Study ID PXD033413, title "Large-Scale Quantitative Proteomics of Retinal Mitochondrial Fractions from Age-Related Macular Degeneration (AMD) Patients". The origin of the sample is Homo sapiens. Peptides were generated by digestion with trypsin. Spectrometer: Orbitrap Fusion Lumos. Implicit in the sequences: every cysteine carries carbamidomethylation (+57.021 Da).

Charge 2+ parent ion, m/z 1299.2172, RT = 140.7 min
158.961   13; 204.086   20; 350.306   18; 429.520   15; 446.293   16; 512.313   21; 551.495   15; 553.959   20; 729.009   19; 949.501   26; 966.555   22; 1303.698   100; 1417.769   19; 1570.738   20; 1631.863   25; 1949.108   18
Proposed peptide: IIDLGLNNLNTLPASVFNNQVSLK (0.60)
Assignments: 1303.698 y12 | 949.501 y8 | 1631.863 y15 | 966.555 b9 | 446.293 y4